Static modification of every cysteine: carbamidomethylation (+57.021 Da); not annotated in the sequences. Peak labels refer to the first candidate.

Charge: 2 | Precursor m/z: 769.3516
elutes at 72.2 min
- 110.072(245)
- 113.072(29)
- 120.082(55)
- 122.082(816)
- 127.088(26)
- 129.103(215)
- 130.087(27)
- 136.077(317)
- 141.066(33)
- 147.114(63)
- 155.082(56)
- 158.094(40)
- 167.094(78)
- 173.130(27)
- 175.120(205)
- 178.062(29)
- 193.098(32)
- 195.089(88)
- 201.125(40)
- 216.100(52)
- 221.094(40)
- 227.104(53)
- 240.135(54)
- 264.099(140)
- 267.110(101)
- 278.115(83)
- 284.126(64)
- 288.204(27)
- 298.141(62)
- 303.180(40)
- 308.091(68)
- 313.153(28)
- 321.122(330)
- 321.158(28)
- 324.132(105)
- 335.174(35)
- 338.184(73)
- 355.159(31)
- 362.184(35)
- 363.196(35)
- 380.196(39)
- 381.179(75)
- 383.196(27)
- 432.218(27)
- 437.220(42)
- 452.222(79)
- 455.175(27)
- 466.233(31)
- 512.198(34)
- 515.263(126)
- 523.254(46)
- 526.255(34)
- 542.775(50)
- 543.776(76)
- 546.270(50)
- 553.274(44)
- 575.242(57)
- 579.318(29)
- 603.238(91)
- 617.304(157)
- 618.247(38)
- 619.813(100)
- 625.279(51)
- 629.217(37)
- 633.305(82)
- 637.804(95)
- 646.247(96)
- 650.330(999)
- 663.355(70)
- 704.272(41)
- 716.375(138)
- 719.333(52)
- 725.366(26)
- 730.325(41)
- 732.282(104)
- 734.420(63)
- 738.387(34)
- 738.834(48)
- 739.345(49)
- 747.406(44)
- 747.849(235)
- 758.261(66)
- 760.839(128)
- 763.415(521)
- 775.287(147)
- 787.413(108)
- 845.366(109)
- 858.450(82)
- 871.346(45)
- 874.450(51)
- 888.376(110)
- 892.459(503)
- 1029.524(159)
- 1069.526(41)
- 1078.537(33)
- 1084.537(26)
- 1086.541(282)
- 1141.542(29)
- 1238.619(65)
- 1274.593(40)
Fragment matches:
- y1 +R, 175.120
- y2 +Y, 338.184
- y3 +N, 452.222
- y4 +T, 553.274
- y5 +P, 650.330
- y6 +L, 763.415
- y7 +E, 892.459
- y8 +H, 1029.524
- y8 2+, 515.263
- y9 +G, 1086.541
- y9 2+, 543.776
- y11 +GM, 1274.593
- y11 2+, 637.804
- y12 2+ +Y, 719.333
- b2 +[Carbamyl]-GY, 264.099
- b3 +G, 321.122
- b6 +MGH, 646.247
- b7 +E, 775.287
- b8 +L, 888.376
- y1-NH3, 158.094
- y2-NH3, 321.158
- y5-NH3, 633.305
- y7-H2O, 874.450
- y9-NH3, 1069.526
- a6, 618.247
- prec-NH3 2+, 760.839
- GH-CO internal, 167.094
- YG-CO internal, 193.098
- GH internal, 195.089
- TN internal, 216.100
- YG internal, 221.094
- HE internal, 267.110
- NY internal, 278.115
- PTN internal, 313.153
- GHE internal, 324.132
- HEL-H2O internal, 362.184
- HEL internal, 380.196
- GHEL internal, 437.220
- MGHE internal, 455.175
- Imm-H, 110.072
- Imm-Y, 136.077
Candidates, best first:
1) [Carbamyl]-GYGMGHELPTNYR (strong, 85%)
PTMs: carbamylation on the N-terminus; Elemental formula: C66H96N20O21S; Monoisotopic mass: 1536.6780 Da; Error: +6.9 ppm; Backbone bonds with an ion: 12 of 12; Organism: Ixodes scapularis

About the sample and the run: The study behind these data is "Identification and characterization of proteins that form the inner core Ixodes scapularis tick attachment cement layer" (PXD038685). The study covers Ixodes scapularis and Oryctolagus cuniculus. The study identifies proteins forming the inner core layer of Ixodes scapularis attachment cement, aiming to find targets whose disruption would prevent tick feeding. Cement was isolated by laser-capture microdissection from cryosections of rabbit skin biopsies at sites where adult female ticks had been attached for 6 h or 24 h, and proteins were identified by LC-MS/MS, with unfed tick mouthparts used for comparison. The sample: extract: urea protein extract, trypsin digest. The digesting enzyme was trypsin. Instrument of acquisition: Q Exactive HF.